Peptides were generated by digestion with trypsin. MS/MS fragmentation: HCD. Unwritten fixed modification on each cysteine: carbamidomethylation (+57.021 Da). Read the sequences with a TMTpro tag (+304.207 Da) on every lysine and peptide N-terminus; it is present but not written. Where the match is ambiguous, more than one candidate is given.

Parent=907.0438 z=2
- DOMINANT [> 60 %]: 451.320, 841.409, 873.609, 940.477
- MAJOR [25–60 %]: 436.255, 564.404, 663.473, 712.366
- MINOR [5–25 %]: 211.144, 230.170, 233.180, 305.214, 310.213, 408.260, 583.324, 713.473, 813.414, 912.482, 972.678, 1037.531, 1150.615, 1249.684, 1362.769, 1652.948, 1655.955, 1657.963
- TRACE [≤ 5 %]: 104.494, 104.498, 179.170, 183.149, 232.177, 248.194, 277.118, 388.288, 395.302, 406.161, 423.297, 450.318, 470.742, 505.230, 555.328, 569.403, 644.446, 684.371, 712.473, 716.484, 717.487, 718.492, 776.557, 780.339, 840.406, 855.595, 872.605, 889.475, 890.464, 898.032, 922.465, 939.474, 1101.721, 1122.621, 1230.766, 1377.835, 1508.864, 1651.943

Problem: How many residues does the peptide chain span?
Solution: The peptide has 10 residues.

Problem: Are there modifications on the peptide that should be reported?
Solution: No, there is none to report.

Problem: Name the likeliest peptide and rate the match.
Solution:
- MFEEVPIVIK: near certain, 99%

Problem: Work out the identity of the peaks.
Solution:
internal PI-CO 183.149
internal PI 211.144
internal FE 277.118
intact tag 305.214
internal VPI 310.213
internal FEE 406.161
a1 408.260
internal PIVI 423.297
b1 436.255
y1 451.320
internal FEEV 505.230
a2 555.328
y2 564.404
b2 583.324
y3 663.473
a3 684.371
b3 712.366
y4 776.557
a4 813.414
b4 841.409
y5 873.609
parent-H2O++ 898.032
a5 912.482
b5-H2O 922.465
b5 940.477
y6 972.678
b6 1037.531
y7 1101.721
a7 1122.621
b7 1150.615
y8 1230.766
b8 1249.684
b9 1362.769
y9 1377.835

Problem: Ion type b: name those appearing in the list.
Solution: b1, b2, b3, b4, b5, b6, b7, b8 and b9.